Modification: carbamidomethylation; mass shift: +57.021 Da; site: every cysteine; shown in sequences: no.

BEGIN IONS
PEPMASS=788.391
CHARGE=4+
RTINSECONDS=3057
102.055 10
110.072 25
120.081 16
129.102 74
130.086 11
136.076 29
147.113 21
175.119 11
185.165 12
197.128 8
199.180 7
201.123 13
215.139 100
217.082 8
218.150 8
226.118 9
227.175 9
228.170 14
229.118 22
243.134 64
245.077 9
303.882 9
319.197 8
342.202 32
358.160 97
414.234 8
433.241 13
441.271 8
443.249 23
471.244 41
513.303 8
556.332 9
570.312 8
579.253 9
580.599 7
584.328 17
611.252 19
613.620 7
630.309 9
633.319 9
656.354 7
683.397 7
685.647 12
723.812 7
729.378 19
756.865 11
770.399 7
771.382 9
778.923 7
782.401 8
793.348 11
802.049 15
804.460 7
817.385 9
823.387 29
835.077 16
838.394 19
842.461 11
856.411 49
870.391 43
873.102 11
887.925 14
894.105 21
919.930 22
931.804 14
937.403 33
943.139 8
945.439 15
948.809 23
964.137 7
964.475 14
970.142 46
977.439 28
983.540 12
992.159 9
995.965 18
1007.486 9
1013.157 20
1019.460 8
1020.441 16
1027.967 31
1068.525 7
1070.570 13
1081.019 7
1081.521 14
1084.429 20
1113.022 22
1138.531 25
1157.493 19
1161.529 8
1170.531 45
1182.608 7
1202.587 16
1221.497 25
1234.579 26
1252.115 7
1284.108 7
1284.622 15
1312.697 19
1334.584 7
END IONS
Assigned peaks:
- 147.113: y1+ +K
- 218.150: y2+ +A
- 319.197: y3+ +T
- 433.241: y4+ +N
- 633.319: y6+ +AE
- 793.348: y7+ +C
- 937.403: y9+ +GS
- 1084.429: y10+ +M[Oxidation]
- 1221.497: y11+ +H
- 611.252: y11++
- 1334.584: y12+ +I
- 870.391: y15++ +YNK
- 580.599: y15+++
- 919.930: y16++ +V
- 613.620: y16+++
- 977.439: y17++ +D
- 1027.967: y18++ +T
- 685.647: y18+++
- 1113.022: y20++ +GL
- 1170.531: y21++ +D
- 1234.579: y22++ +K
- 823.387: y22+++
- 1284.108: y23++ +V
- 856.411: y23+++
- 894.105: y24+++ +I
- 931.804: y25+++ +L
- 970.142: y26+++ +D
- 1013.157: y27+++ +E
- 243.134: b2+ +LE
- 358.160: b3+ +D
- 471.244: b4+ +L
- 584.328: b5+ +I
- 683.397: b6+ +V
- 983.540: b9+ +KDG
- 1312.697: b12+ +LTD
- 129.102: y1-H2O+
- 130.086: y1-NH3+
- 201.123: y2-NH3+
- 1020.441: y10-CH4SO+
- 1157.493: y11-CH4SO+
- 579.253: y11-CH4SO++
- 838.394: y15-CH4SO++
- 887.925: y16-CH4SO++
- 945.439: y17-CH4SO++
- 995.965: y18-CH4SO++
- 1019.460: y18-NH3++
- 1081.019: y20-CH4SO++
- 1138.531: y21-CH4SO++
- 1161.529: y21-H2O++
- 1202.587: y22-CH4SO++
- 1252.115: y23-CH4SO++
- 215.139: a2+
- 443.249: a4+
- 556.332: a5+
- 199.180: int(LI-CO)
- 217.082: int(TD)
- 227.175: int(LI)
- 228.170: int(VK)
- 229.118: int(DL)
- 245.077: int(ED)
- 342.202: int(DLI)
- 414.234: int(KDGL)
- 441.271: int(DLIV)
- 102.055: immonium E
- 110.072: immonium H
- 136.076: immonium Y
- 1081.521: y20-CH4SO++ 13C
Hits:
#1 LEDLIVKDGLTDVYNKIHM[Oxidation]GSCAENTAK | almost certain, 99%
PTMs: oxidation on M19
Elemental formula: C134H220N36O47S2
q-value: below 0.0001
Source protein: Acetyl-CoA acetyltransferase, mitochondrial (ACAT1, P24752)

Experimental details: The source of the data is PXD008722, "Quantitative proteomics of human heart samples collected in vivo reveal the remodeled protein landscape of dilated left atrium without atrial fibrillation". This one is from Homo sapiens. Digestion protease: trypsin. Acquisition details: instrument Q Exactive, fragmentation HCD.